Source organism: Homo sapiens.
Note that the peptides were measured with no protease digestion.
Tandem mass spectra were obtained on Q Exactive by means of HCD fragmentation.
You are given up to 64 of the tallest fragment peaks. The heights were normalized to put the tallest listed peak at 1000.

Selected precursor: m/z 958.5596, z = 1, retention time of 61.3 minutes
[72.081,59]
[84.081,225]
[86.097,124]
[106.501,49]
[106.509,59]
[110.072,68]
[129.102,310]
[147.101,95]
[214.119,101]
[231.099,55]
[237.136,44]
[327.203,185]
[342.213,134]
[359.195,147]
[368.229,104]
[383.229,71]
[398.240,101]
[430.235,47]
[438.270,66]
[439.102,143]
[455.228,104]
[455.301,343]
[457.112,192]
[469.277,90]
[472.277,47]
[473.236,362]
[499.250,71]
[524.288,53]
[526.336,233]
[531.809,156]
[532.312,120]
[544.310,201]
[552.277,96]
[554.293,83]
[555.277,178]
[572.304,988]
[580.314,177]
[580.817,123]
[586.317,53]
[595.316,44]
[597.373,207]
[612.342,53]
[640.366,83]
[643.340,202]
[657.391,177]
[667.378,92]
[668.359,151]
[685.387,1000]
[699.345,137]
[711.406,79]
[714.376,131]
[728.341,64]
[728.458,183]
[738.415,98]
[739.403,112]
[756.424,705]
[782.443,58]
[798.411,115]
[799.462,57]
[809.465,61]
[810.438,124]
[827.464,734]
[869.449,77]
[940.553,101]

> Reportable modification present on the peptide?
No modification to report.

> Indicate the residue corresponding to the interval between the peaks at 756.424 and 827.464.
The spacing comes out at 71.040. That corresponds to alanine (A), residue mass 71.037.

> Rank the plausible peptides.
TEKNVIAAL
Confidence: firm
Competing matches: none in contention

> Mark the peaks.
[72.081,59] [imm. V]
[84.081,225] [imm. K-NH3]
[86.097,124] [imm. L/I]
[106.501,49] [none]
[106.509,59] [none]
[110.072,68] [none]
[129.102,310] [none]
[147.101,95] [none]
[214.119,101] [int(NV)]
[231.099,55] [b2]
[237.136,44] [none]
[327.203,185] [int(NVI)]
[342.213,134] [int(KNV)]
[359.195,147] [b3]
[368.229,104] [none]
[383.229,71] [none]
[398.240,101] [int(NVIA)]
[430.235,47] [none]
[438.270,66] [none]
[439.102,143] [none]
[455.228,104] [b4-H2O]
[455.301,343] [int(KNVI)]
[457.112,192] [none]
[469.277,90] [none]
[472.277,47] [none]
[473.236,362] [b4]
[499.250,71] [none]
[524.288,53] [none]
[526.336,233] [none]
[531.809,156] [none]
[532.312,120] [none]
[544.310,201] [a5]
[552.277,96] [none]
[554.293,83] [b5-H2O]
[555.277,178] [b5-NH3]
[572.304,988] [b5]
[580.314,177] [none]
[580.817,123] [none]
[586.317,53] [none]
[595.316,44] [none]
[597.373,207] [none]
[612.342,53] [none]
[640.366,83] [none]
[643.340,202] [none]
[657.391,177] [a6]
[667.378,92] [b6-H2O]
[668.359,151] [b6-NH3]
[685.387,1000] [b6]
[699.345,137] [none]
[711.406,79] [none]
[714.376,131] [none]
[728.341,64] [none]
[728.458,183] [y7]
[738.415,98] [b7-H2O]
[739.403,112] [b7-NH3]
[756.424,705] [b7]
[782.443,58] [none]
[798.411,115] [none]
[799.462,57] [none]
[809.465,61] [none]
[810.438,124] [b8-NH3]
[827.464,734] [b8]
[869.449,77] [none]
[940.553,101] [prec-H2O]

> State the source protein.
ER membrane protein complex subunit 1 (EMC1, Q8N766), residues 58 to 66.